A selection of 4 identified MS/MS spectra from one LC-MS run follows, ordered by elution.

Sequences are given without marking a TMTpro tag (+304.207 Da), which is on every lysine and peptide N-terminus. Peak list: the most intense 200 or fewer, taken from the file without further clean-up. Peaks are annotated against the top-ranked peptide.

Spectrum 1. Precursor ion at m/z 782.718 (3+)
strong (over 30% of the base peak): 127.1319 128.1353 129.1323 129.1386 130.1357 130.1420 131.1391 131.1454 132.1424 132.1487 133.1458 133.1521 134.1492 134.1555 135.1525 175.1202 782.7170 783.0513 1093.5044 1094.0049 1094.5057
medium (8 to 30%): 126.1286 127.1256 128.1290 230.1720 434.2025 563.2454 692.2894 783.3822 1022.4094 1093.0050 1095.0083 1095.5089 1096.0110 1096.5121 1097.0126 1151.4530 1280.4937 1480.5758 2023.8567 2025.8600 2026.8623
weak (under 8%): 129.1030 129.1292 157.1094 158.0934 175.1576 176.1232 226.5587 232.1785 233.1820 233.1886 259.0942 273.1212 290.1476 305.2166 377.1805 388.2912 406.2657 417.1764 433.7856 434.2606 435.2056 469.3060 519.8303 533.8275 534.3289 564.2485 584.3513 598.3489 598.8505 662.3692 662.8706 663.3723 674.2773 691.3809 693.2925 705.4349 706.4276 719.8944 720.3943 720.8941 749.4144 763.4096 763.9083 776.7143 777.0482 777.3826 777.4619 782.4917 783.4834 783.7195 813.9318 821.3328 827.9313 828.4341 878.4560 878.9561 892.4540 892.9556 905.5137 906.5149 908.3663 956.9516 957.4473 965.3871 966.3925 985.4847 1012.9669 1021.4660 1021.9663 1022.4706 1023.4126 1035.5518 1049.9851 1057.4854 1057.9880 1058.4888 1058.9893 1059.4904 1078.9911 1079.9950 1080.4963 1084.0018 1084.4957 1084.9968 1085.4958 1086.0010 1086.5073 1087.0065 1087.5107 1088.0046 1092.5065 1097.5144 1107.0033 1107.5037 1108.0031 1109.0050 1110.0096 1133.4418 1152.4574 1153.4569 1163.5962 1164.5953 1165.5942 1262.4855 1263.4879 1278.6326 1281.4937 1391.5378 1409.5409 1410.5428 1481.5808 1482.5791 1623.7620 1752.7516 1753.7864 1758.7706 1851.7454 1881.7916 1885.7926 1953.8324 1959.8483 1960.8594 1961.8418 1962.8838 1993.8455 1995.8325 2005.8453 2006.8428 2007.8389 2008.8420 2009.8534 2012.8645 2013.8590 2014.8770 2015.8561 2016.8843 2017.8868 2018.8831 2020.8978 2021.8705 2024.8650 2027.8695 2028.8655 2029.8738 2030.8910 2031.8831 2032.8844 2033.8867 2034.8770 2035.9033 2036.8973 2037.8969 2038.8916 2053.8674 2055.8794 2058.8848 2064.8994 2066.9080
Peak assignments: 134.1555 is reporter ion; 783.0513 is parent+++ iso1; 131.1454 is reporter ion; 133.1521 is reporter ion; 131.1391 is reporter ion; 132.1424 is reporter ion; 782.7170 is parent+++; 132.1487 is reporter ion; 130.1420 is reporter ion; 127.1319 is reporter ion; 129.1386 is reporter ion; 133.1458 is reporter ion; 130.1357 is reporter ion; 129.1323 is reporter ion; 128.1353 is reporter ion; 175.1202 is y1; 135.1525 is reporter ion; 134.1492 is reporter ion; 128.1290 is reporter ion; 127.1256 is reporter ion; 783.3822 is parent+++ iso2; 126.1286 is reporter ion; 1022.4094 is y10; 434.2025 is y4; 563.2454 is y5; 1151.4530 is y11; 692.2894 is y6; 1480.5758 is y14; 1280.4937 is y12; 533.8275 is b4++; 434.2606 is b1; 662.8706 is b6++; 598.3489 is b5++; 1023.4126 is y10 iso1; 1086.5073 is b15++; 1481.5808 is y14 iso1; 892.4540 is b11++; 1152.4574 is y11 iso1; 1281.4937 is y12 iso1; 777.0482 is parent-NH3+++; 908.3663 is y8; 1409.5409 is y13; 965.3871 is y9; 1087.5107 is b15++ iso2; 1087.0065 is b15++ iso1; 783.7195 is parent+++ iso3; 1410.5428 is y13 iso1; 305.2166 is intact tag; 1088.0046 is b15++ iso3; 956.9516 is y15++; 957.4473 is y15++ iso1; 827.9313 is b10++; 598.8505 is b5++ iso1; 273.1212 is y2-NH3; 1133.4418 is y11-H2O; 534.3289 is b4++ iso1; 776.7143 is parent-H2O+++; 433.7856 is b2++; 1262.4855 is y12-H2O; 828.4341 is b10++ iso1; 693.2925 is y6 iso1; 435.2056 is y4 iso1; 564.2485 is y5 iso1; 417.1764 is y4-NH3; 663.3723 is b6++ iso1; 469.3060 is b3++; 821.3328 is y7; 158.0934 is y1-NH3; 719.8944 is b8++; 763.4096 is b9++; 674.2773 is y6-H2O; 129.1292 is reporter ion; 290.1476 is y2; 892.9556 is b11++ iso1; 763.9083 is b9++ iso1; 1153.4569 is y11 iso2; 1391.5378 is y13-H2O; 966.3925 is y9 iso1; 691.3809 is b7++; 720.3943 is b8++ iso1; 259.0942 is int(EE); 157.1094 is y1-H2O; 1263.4879 is y12-H2O iso1; 406.2657 is a1; 985.4847 is b13++; 377.1805 is y3; 777.3826 is parent-NH3+++ iso1; 1482.5791 is y14 iso2; 720.8941 is b8++ iso2; 176.1232 is y1 iso1
Best candidate: EKAEEEGGSEEEGSDR - secure, 99%

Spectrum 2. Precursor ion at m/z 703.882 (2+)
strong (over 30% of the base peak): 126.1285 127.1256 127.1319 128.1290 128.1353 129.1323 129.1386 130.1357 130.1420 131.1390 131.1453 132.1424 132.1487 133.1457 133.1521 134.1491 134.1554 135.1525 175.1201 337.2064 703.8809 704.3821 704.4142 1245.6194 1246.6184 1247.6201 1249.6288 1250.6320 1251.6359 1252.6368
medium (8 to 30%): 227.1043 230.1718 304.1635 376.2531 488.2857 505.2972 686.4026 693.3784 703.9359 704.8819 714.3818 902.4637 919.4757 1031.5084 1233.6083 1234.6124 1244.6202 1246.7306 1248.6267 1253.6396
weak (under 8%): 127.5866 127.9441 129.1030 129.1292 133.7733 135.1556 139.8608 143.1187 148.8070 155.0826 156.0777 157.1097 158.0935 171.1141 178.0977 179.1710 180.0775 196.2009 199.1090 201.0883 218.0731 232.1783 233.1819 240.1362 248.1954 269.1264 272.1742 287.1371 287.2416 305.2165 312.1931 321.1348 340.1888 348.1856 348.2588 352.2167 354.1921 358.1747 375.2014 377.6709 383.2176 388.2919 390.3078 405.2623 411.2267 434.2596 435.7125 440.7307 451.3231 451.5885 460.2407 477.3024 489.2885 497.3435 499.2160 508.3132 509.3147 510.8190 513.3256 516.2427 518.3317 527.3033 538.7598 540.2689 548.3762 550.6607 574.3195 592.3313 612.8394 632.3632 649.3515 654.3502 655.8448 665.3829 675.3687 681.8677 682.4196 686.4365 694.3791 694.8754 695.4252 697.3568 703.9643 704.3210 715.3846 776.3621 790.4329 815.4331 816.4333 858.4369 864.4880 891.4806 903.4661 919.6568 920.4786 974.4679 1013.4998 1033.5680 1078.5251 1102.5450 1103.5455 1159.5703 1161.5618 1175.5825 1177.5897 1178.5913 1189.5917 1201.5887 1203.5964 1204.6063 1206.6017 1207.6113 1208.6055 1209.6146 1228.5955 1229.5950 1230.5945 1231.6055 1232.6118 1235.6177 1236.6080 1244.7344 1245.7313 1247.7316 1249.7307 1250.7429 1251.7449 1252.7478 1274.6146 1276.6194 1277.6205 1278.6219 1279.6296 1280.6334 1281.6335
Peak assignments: 703.8809 is parent++; 127.1319 is reporter ion; 126.1285 is reporter ion; 130.1420 is reporter ion; 128.1353 is reporter ion; 127.1256 is reporter ion; 130.1357 is reporter ion; 129.1323 is reporter ion; 128.1290 is reporter ion; 131.1453 is reporter ion; 129.1386 is reporter ion; 134.1491 is reporter ion; 134.1554 is reporter ion; 132.1424 is reporter ion; 133.1521 is reporter ion; 133.1457 is reporter ion; 131.1390 is reporter ion; 175.1201 is y1; 135.1525 is reporter ion; 132.1487 is reporter ion; 693.3784 is b4; 919.4757 is b6; 488.2857 is y4; 304.1635 is y2; 902.4637 is y8; 714.3818 is y6; 505.2972 is b2; 376.2531 is b1; 1031.5084 is y9; 592.3313 is b3; 903.4661 is y8 iso1; 920.4786 is b6 iso1; 675.3687 is b4-H2O; 815.4331 is y7; 305.2165 is intact tag; 375.2014 is y3; 158.0935 is y1-NH3; 340.1888 is int(PEI); 697.3568 is y6-NH3; 358.1747 is y3-NH3; 715.3846 is y6 iso1; 694.3791 is b4 iso1; 287.1371 is y2-NH3; 348.2588 is a1; 665.3829 is a4; 135.1556 is reporter ion; 129.1292 is reporter ion; 891.4806 is a6; 540.2689 is int(PEIAE); 790.4329 is b5; 574.3195 is b3-H2O; 477.3024 is a2; 489.2885 is y4 iso1; 157.1097 is y1-H2O; 411.2267 is int(PEIA); 816.4333 is y7 iso1; 1013.4998 is y9-H2O
Best candidate: AESTPEIAER - secure, 99%

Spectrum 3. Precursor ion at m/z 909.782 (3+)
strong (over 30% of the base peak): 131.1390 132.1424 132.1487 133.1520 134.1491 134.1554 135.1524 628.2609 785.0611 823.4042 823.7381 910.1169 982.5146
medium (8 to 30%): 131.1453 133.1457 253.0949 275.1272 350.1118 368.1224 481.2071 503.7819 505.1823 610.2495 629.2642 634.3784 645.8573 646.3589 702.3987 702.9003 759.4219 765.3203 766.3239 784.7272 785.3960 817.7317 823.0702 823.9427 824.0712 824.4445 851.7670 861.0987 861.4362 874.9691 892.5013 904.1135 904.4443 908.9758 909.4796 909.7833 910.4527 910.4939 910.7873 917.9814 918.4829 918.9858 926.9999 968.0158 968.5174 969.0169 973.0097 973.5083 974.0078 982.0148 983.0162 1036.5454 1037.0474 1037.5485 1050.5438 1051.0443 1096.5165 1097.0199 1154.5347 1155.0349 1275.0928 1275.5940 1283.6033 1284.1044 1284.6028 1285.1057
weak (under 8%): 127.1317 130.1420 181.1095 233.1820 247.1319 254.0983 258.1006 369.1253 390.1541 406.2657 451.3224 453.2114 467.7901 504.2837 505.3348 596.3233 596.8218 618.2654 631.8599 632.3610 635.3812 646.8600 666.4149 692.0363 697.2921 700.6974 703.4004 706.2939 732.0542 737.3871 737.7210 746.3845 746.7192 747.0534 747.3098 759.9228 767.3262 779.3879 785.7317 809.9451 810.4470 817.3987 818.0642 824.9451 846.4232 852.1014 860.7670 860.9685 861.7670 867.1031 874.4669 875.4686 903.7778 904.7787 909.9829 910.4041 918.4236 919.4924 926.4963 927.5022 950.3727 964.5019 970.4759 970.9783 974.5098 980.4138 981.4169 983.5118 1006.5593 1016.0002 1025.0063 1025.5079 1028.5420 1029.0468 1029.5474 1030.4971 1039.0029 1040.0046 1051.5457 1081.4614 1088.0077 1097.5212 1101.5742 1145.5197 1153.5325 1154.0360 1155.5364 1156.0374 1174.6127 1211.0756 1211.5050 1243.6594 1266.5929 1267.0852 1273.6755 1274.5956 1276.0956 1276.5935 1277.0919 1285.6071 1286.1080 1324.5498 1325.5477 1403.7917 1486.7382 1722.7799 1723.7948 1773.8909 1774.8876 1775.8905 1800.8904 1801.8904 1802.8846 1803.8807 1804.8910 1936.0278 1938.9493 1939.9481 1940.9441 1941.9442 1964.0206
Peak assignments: 135.1524 is reporter ion; 132.1424 is reporter ion; 628.2609 is y5; 133.1520 is reporter ion; 134.1491 is reporter ion; 134.1554 is reporter ion; 131.1390 is reporter ion; 132.1487 is reporter ion; 368.1224 is int(HDD); 133.1457 is reporter ion; 982.0148 is b15++; 131.1453 is reporter ion; 1051.0443 is b16++ iso1; 629.2642 is y5 iso1; 973.5083 is b15-H2O++ iso1; 765.3203 is y6; 918.4829 is b14++ iso1; 645.8573 is b9++; 481.2071 is int(HDDL); 824.4445 is b12++ iso1; 904.4443 is parent-NH3+++ iso1; 909.7833 is parent+++; 823.9427 is b12++; 973.0097 is b15-H2O++; 634.3784 is b3; 503.7819 is b6++; 646.3589 is b9++ iso1; 766.3239 is y6 iso1; 874.9691 is b13++ iso1; 904.1135 is parent-NH3+++; 917.9814 is b14++; 610.2495 is y5-H2O; 1050.5438 is b16++; 759.4219 is b11++; 974.0078 is b15-H2O++ iso2; 505.1823 is int(HHDD); 702.9003 is b10++ iso1; 918.9858 is b14++ iso2; 702.3987 is b10++; 904.7787 is parent-NH3+++ iso2; 759.9228 is b11++ iso1; 874.4669 is b13++; 980.4138 is y8; 824.9451 is b12++ iso2; 596.3233 is b8++; 1324.5498 is y11; 1325.5477 is y11 iso1; 635.3812 is b3 iso1; 505.3348 is b2; 1051.5457 is b16++ iso2; 875.4686 is b13++ iso2; 747.3098 is y6-H2O; 1081.4614 is y9; 406.2657 is b1; 596.8218 is b8++ iso1; 646.8600 is b9++ iso2; 369.1253 is int(HDD) iso1; 390.1541 is int(HHD); 974.5098 is b15-H2O++ iso3; 127.1317 is reporter ion; 703.4004 is b10++ iso2; 504.2837 is b6++ iso1; 1006.5593 is b6; 1174.6127 is b8-NH3; 1403.7917 is b10; 903.7778 is parent-H2O+++; 1273.6755 is b9-NH3; 981.4169 is y8 iso1; 767.3262 is y6 iso2; 919.4924 is b14++ iso3; 130.1420 is reporter ion
Best candidate: TVETRDGQVINETSQHHDDLE - secure, 99%

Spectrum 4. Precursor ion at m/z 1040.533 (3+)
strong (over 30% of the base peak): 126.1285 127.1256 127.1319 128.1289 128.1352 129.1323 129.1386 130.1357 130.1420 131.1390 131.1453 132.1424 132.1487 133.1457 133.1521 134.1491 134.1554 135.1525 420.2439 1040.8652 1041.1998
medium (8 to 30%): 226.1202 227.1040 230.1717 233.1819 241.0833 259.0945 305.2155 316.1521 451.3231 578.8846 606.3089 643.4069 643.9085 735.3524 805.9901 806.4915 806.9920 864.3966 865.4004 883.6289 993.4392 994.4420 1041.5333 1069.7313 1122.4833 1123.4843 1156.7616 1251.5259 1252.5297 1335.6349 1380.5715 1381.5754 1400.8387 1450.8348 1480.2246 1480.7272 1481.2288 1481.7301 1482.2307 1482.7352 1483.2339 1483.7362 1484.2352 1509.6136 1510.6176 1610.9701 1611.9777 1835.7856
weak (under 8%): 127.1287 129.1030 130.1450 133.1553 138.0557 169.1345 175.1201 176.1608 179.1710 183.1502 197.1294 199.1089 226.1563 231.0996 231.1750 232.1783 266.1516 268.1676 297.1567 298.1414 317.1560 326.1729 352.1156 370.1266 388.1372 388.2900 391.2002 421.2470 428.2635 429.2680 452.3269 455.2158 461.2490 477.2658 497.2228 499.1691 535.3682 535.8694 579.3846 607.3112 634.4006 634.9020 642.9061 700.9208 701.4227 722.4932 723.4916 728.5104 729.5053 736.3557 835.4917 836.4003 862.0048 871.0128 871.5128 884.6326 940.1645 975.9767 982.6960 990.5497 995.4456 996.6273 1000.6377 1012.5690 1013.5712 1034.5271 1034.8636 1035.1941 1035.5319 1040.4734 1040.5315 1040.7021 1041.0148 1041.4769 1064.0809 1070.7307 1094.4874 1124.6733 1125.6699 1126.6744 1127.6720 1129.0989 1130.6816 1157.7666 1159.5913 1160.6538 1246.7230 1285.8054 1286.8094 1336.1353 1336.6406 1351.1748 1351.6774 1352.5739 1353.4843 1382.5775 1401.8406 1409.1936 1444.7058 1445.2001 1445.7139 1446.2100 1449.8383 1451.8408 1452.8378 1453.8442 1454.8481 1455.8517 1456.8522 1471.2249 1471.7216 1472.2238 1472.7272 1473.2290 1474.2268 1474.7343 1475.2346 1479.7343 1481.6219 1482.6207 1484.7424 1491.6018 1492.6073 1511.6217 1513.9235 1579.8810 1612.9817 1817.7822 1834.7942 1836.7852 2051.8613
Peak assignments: 133.1457 is reporter ion; 128.1289 is reporter ion; 131.1390 is reporter ion; 134.1491 is reporter ion; 132.1424 is reporter ion; 129.1323 is reporter ion; 130.1357 is reporter ion; 131.1453 is reporter ion; 127.1319 is reporter ion; 126.1285 is reporter ion; 130.1420 is reporter ion; 134.1554 is reporter ion; 133.1521 is reporter ion; 132.1487 is reporter ion; 135.1525 is reporter ion; 128.1352 is reporter ion; 129.1386 is reporter ion; 127.1256 is reporter ion; 420.2439 is b1; 1509.6136 is b10; 451.3231 is y1; 806.4915 is y9++ iso1; 1510.6176 is b10 iso1; 864.3966 is b5; 993.4392 is b6; 735.3524 is b4; 1122.4833 is b7; 805.9901 is y9++; 883.6289 is y2; 606.3089 is b3; 643.4069 is y6++; 1251.5259 is b8; 1611.9777 is y9 iso1; 994.4420 is b6 iso1; 259.0945 is int(EE); 305.2155 is intact tag; 1380.5715 is b9; 1610.9701 is y9; 643.9085 is y6++ iso1; 1252.5297 is b8 iso1; 1381.5754 is b9 iso1; 1123.4843 is b7 iso1; 865.4004 is b5 iso1; 1156.7616 is y5; 806.9920 is y9++ iso2; 241.0833 is int(EE-H2O); 1400.8387 is y7; 1835.7856 is b13 iso1; 578.8846 is y5++; 227.1040 is int(EP); 1069.7313 is y4; 1035.1941 is parent-NH3+++ iso1; 326.1729 is int(PLD); 1285.8054 is y6; 1286.8094 is y6 iso1; 736.3557 is b4 iso1; 535.3682 is y4++; 1511.6217 is b10 iso2; 1034.8636 is parent-NH3+++; 388.1372 is int(EEE); 579.3846 is y5++ iso1; 700.9208 is y7++; 982.6960 is y3; 370.1266 is int(EEE-H2O); 1401.8406 is y7 iso1; 1382.5775 is b9 iso2; 1035.5319 is parent-NH3+++ iso2; 1482.6207 is a10 iso1; 1492.6073 is b10-H2O iso1; 199.1089 is int(EP-CO); 1157.7666 is y5 iso1; 1836.7852 is b13 iso2; 607.3112 is b3 iso1; 1834.7942 is b13; 1352.5739 is a9; 130.1450 is reporter ion; 127.1287 is reporter ion; 452.3269 is y1 iso1; 477.2658 is b2; 836.4003 is a5; 1040.5315 is parent+++; 421.2470 is b1 iso1; 1481.6219 is a10; 884.6326 is y2 iso1; 1612.9817 is y9 iso2; 1513.9235 is y8; 701.4227 is y7++ iso1; 231.0996 is int(EE-CO); 862.0048 is y10-NH3++; 1491.6018 is b10-H2O; 634.9020 is y6-H2O++ iso1; 634.4006 is y6-H2O++; 1034.5271 is parent-H2O+++; 1094.4874 is a7; 535.8694 is y4++ iso1; 1064.0809 is y13++; 133.1553 is reporter ion; 995.4456 is b6 iso2; 990.5497 is y12-H2O++; 1070.7307 is y4 iso1; 455.2158 is int(EPLD)
Best candidate: DGEEEEEEEEPLDESSVKK - secure, 99%

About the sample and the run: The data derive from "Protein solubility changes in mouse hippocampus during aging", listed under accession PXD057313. The sample is from Mus musculus. The study examines how protein solubility changes in the mouse hippocampus during aging, profiling soluble and insoluble protein fractions. Samples from different ages and fractions were labelled with 18-plex TMT, pooled, and fractionated by basic pH reverse phase chromatography, so each run holds all conditions. Hippocampal tissue fractions run on short gels, in-gel trypsin digestion, TMT18-plex labelling, pooled, basic pH RP fractionation, nano C18 90 min gradient LC-MS/MS on Orbitrap Exploris 480, data-dependent HCD. Experimental condition: run type: fraction series; material: hippocampus; fraction: 11. Digestion protease: trypsin. Mass spectrometer Orbitrap Exploris 480, fragmentation HCD.